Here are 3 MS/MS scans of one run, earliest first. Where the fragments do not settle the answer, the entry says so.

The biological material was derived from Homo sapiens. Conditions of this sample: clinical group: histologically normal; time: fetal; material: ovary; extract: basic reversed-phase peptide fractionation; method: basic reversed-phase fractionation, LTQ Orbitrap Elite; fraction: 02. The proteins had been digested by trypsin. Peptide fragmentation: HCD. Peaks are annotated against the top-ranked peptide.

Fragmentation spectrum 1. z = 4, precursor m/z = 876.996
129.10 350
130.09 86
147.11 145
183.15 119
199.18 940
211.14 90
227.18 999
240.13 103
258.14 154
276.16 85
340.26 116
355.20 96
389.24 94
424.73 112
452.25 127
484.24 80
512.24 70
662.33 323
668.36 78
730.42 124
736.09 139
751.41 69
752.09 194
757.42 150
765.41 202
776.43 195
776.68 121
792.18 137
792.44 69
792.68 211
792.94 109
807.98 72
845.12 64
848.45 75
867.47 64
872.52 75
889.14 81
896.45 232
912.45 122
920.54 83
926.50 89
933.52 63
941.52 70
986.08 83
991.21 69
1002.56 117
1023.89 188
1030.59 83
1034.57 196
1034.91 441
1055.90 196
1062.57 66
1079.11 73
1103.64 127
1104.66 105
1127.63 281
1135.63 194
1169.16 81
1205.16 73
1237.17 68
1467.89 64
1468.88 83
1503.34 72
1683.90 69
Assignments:
- 147.11: y1
- 276.16: y2
- 389.24: y3
- 730.42: y6
- 1467.89: y12
- 807.98: y13^2+
- 986.08: y16^2+
- 1079.11: y18^2+
- 1127.63: y19^2+
- 752.09: y19^3+
- 991.21: y25^3+
- 1055.90: y27^3+
- 792.18: y27^4+
- 227.18: b2
- 340.26: b3
- 920.54: b8
- 1104.66: b10
- 129.10: y1-18
- 130.09: y1-17
- 258.14: y2-18
- 1237.17: b22-18^2+
- 199.18: a2
- 183.15: internal-LP-28
- 211.14: internal-LP
- 355.20: internal-PEK
- 452.25: internal-PPEK
- 484.24: internal-PEKE
- 512.24: internal-PGEDL
- 668.36: internal-PEKELA
- 1468.88: y12 iso1
Interpretation: IILPPEKELAM[Oxidation]PGEDLKFNLILRQPMILEK (fairly confident, 90%)
Mods: oxidation on M11 | Theoretical neutral mass: 3503.9500 Da | Observed mass: 3503.955 Da | Stretches of unproven order: E6-E8, L9-A10, G13-E14, D15-K17, N19-Q24, P25-I27

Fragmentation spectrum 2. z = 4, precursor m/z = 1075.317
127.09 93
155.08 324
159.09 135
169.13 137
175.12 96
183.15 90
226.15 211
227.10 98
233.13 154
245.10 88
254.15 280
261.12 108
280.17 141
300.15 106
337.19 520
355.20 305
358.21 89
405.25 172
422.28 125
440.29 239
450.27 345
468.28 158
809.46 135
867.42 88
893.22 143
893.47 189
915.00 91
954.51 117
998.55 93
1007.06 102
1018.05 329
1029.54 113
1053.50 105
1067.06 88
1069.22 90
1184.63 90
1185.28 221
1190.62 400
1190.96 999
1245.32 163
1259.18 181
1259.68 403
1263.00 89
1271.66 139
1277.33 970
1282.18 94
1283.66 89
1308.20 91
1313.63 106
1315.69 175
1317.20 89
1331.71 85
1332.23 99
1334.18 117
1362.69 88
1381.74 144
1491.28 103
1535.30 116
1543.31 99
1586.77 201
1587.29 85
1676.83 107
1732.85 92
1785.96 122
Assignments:
- 175.12: y1
- 1007.06: y18^2+
- 1259.18: y22^2+
- 1190.62: y31^3+
- 1277.33: y33^3+
- 155.08: b2
- 254.15: b3
- 355.20: b4
- 468.28: b5
- 1029.54: y9-17
- 337.19: b4-18
- 450.27: b5-18
- 1283.66: b12-17
- 127.09: a2
- 226.15: a3
- 440.29: a5
- 227.10: internal-PE
- 233.13: internal-PY-28
- 261.12: internal-PY
- 300.15: internal-EGL
- 358.21: internal-PLF
- 1190.96: y31^3+ iso1
- 1259.68: y22^2+ iso1
Interpretation: GPVTIPYPLFQSHVEDLYVEGLPEGIPFRRPSTYGIPR at M+1 (tentative, 60%)
Observed mass: 4297.239 Da (M+1 peak)

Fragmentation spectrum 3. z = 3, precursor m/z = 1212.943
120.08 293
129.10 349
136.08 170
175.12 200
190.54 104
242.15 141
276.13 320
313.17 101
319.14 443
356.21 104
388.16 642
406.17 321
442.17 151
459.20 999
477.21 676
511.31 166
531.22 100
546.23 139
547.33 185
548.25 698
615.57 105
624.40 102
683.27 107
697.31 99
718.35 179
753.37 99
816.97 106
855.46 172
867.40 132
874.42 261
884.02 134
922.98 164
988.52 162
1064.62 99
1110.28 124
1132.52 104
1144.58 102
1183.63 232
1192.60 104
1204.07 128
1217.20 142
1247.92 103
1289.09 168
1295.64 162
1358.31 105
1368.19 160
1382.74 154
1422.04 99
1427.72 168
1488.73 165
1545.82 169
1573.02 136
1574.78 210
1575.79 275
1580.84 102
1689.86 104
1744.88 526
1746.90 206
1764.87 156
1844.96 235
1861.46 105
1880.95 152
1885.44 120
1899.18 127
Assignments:
- 175.12: y1
- 511.31: y4
- 624.40: y5
- 855.46: y7
- 1183.63: y10
- 1427.72: y12
- 1574.78: y13
- 1744.88: y15
- 1368.19: y24^2+
- 1488.73: y27^2+
- 319.14: b2
- 406.17: b3
- 477.21: b4
- 548.25: b5
- 718.35: b7
- 1295.64: y23-17^2+
- 388.16: b3-18
- 459.20: b4-18
- 531.22: b5-17
- 242.15: internal-LQ
- 120.08: imm(F)
- 136.08: imm(Y)
- 1575.79: y13 iso1
Interpretation: [Carbamyl]-FQSAAIGALQEASEAYLVGLFEDTNLC[Carbamidomethyl]AIHAKR (fairly confident, 90%)
Mods: carbamylation on the N-terminus and carbamidomethylation on C27 | Theoretical neutral mass: 3635.8042 Da | Observed mass: 3635.807 Da | Stretches of unproven order: F1-Q2, A8-L9, Q10-V18, G19-L20, E22-D23, T24-L26, C27-A28, H30-K32